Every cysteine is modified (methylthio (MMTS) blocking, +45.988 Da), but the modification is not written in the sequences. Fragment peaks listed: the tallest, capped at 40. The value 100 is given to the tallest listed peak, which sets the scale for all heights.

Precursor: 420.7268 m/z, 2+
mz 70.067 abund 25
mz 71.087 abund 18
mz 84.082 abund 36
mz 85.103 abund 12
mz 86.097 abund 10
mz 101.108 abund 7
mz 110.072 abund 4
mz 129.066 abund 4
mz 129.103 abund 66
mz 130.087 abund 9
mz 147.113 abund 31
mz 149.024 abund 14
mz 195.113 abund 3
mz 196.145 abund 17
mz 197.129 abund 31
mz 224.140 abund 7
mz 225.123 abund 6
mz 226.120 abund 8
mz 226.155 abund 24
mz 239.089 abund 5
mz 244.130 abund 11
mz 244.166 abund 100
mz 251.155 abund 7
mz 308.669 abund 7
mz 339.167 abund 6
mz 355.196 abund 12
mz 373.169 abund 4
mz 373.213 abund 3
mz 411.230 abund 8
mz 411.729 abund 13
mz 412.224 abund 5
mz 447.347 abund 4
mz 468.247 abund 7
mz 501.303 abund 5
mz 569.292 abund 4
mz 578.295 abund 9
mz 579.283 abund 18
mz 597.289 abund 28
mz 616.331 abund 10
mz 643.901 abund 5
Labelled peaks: 244.166 = y2, 129.103 = y1-H2O, 147.113 = y1, 197.129 = a2, 597.289 = b5, 70.067 = P immonium, 226.155 = y2-H2O, 579.283 = b5-H2O, 355.196 = y3-H2O, 244.130 = internal DK, 86.097 = L/I immonium, 616.331 = y5, 130.087 = y1-NH3, 251.155 = y4²⁺, 308.669 = y5²⁺, 101.108 = K immonium, 468.247 = b4, 225.123 = b2, 501.303 = y4, 569.292 = a5, 373.213 = y3
First choice: (-17.03)-QIDKEPK [almost certain]
PTMs: cyclisation to pyroglutamate on the N-terminus; Calculated monoisotopic mass: 839.4389 Da; Precursor mass error: +0.2 ppm; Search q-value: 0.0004; Taxon: Homo sapiens

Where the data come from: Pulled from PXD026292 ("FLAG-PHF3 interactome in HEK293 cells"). The sample comes from Homo sapiens. Recorded for this sample: strain: HEK293T; material: cells (anti-FLAG immunoprecipitate); time: 48 h after transfection. The proteins underwent trypsin digestion. The mass spectrometer used was Q Exactive, with HCD as the fragmentation method.